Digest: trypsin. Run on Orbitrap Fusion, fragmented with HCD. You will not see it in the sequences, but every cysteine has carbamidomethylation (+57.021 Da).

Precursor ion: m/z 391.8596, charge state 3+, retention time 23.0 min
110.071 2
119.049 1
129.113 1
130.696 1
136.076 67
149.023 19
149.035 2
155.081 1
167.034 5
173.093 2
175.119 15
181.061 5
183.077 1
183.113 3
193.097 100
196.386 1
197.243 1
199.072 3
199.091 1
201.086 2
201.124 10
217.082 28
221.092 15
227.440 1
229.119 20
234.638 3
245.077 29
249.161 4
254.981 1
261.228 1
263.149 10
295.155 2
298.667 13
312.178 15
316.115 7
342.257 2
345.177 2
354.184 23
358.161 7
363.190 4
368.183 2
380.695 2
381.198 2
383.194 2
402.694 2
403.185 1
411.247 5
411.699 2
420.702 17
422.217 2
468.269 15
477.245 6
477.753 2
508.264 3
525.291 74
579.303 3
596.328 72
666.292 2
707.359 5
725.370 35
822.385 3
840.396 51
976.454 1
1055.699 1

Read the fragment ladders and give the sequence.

In neutral form, the 3+ precursor at m/z 391.8596 has a mass of 1172.557 Da.

From the C-terminus, the y series, with water plus one proton (19.018) as its origin:
y1 175.119: +156.101 = R
y2 312.178: +137.059 = H
y3 411.247: +99.069 = V
y4 468.269: +57.022 = G
y5 525.291: +57.022 = G
y6 596.328: +71.037 = A
y7 725.370: +129.042 = E
y8 840.396: +115.026 = D
What remains between the final y ion and the whole peptide (MH+)? 333.17 = residues not identified by this step

What the steps support is [333.17 Da]DEAGGVHR; they leave the rest open.

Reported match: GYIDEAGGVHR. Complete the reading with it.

333.17 Da is GYI, whose residues add up to 333.169.
Total: 1172.557 Da calculated, 1172.557 Da from the precursor.

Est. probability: 99%
Peak assignments: 193.10 is a(2); 525.29 is y(5); 596.33 is y(6); 136.08 is immonium Y; 840.40 is y(8); 725.37 is y(7); 245.08 is int(DE); 217.08 is int(DE-CO); 354.18 is y(7)-H2O++; 229.12 is int(ID); 420.70 is y(8)++; 221.09 is b(2); 312.18 is y(2); 175.12 is y(1); 468.27 is y(4); 298.67 is y(6)++; 201.12 is int(ID-CO); 263.15 is y(5)++; 358.16 is int(IDE); 316.12 is int(DEA); 477.25 is y(9)++; 411.25 is y(3); 707.36 is y(7)-H2O; 363.19 is y(7)++; 822.39 is y(8)-H2O; 234.64 is y(4)++; 508.26 is y(5)-NH3; 579.30 is y(6)-NH3; 295.16 is y(2)-NH3; 411.70 is y(8)-H2O++; 201.09 is int(EA); 110.07 is immonium H; 173.09 is int(EA-CO); 183.08 is int(EA-H2O); 129.11 is immonium R